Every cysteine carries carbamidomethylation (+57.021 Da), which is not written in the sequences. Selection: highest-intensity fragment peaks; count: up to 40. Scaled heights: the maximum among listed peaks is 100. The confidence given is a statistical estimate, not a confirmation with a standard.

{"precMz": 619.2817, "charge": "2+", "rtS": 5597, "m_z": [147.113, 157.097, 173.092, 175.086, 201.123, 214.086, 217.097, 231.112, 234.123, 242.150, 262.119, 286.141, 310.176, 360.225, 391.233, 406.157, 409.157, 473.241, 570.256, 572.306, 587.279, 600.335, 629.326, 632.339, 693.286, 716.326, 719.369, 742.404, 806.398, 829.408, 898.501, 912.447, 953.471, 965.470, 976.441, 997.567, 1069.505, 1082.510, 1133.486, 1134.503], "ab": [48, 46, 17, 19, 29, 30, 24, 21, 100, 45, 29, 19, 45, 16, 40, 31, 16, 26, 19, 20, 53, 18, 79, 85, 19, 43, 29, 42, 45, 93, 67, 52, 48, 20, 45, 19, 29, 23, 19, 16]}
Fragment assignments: 147.113: y1, 234.123: a2, 262.119: b2, 310.176: y2, 409.157: b3, 473.241: y3, 570.256: y4-NH3, 587.279: y4, 716.326: y5, 829.408: y6, 912.447: y7-CH4SO, 976.441: y7
Rank 1: NFM(+15.99)LENYYK (0.99)
Modified residues: oxidation on M3
Molecular formula: C57H80N12O17S
Calculated mass: 1236.5485 Da
Error: +0.3 ppm
Intensity explained: 38%
Bond coverage: 7 of 8
Protein match: Adenylosuccinate synthetase (purA, Q6MN06)
Species: Bdellovibrio bacteriovorus
Precursor neutral mass: 1236.549 Da
Probably co-isolated: GVEFSSPGSPFK [z=2] - 157.097: b2, 286.141: b3, 391.233: y3, 632.339: y6, 719.369: y7, 953.471: y9, 1082.510: y10

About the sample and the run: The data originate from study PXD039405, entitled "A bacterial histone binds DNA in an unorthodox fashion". Proteins were proteolysed with trypsin. Fragmentation was carried out by HCD.